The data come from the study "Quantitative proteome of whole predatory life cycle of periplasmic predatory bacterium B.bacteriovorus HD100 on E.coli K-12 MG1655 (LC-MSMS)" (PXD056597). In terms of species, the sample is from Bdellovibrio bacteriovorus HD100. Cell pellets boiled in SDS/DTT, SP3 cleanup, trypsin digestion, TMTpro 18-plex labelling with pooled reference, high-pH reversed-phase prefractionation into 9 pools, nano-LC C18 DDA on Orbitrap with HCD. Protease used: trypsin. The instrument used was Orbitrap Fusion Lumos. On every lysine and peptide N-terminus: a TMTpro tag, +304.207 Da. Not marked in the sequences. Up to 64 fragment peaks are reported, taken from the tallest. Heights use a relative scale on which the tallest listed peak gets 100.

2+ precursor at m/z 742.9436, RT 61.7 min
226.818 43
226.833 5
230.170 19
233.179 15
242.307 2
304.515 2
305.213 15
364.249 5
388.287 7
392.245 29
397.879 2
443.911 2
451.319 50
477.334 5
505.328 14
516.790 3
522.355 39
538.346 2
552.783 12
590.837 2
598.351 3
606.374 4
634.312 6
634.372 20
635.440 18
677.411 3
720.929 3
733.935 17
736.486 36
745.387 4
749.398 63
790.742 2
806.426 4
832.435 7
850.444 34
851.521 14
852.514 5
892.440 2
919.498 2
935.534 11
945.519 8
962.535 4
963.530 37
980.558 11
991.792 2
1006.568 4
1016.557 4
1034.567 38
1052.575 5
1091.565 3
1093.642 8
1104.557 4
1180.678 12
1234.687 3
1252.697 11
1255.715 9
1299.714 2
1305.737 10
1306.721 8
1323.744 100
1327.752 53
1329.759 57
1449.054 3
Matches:
1) SLEDTLAK (confidence 0.99)
PTMs: only the fixed ones | Chemical formula: C53[13C]14H115N11[15N]4O21 | Precursor mass error: -1.1 ppm | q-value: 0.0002
Identified fragments:
- 305.21: cleaved tag
- 364.25: a1
- 392.25: b1
- 451.32: y1
- 477.33: a2
- 505.33: b2
- 522.36: y2
- 606.37: a3
- 634.37: b3
- 635.44: y3
- 733.94: precursor-18^2+
- 736.49: y4
- 749.40: b4
- 832.44: b5-18
- 850.44: b5
- 851.52: y5
- 935.53: a6
- 945.52: b6-18
- 963.53: b6
- 980.56: y6
- 1006.57: a7
- 1016.56: b7-18
- 1034.57: b7
- 1093.64: y7